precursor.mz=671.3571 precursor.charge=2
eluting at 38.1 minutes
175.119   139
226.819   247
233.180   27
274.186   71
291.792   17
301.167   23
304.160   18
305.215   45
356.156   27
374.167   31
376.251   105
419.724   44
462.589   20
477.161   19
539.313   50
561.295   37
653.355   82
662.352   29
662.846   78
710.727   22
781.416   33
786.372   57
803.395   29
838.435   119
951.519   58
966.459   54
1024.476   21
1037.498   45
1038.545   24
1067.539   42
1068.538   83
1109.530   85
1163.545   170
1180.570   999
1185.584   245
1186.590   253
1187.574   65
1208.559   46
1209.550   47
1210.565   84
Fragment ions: y1 (175.119); y2 (304.160); y5 (561.295); y7 (803.395); y8 (966.459); b1 (376.251); b2 (539.313); b3 (653.355); b4 (781.416); b5 (838.435); b6 (951.519); b7 (1038.545); y3-NH3 (374.167); y7-NH3 (786.372); precursor-H2O++ (662.352); precursor-NH3++ (662.846); cleaved tag (305.215)
Possible identities:
* [TMTpro]-AYNQGLSER | very strong
Formula: C51[13C]7H93N15[15N]2O19
Mass error: -0.9 ppm
Explained intensity: 27%
Bonds covered: 8 of 8
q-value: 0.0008
Measured neutral mass: 1340.700 Da

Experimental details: For digestion, trypsin was used. Instrument | Orbitrap Fusion Lumos.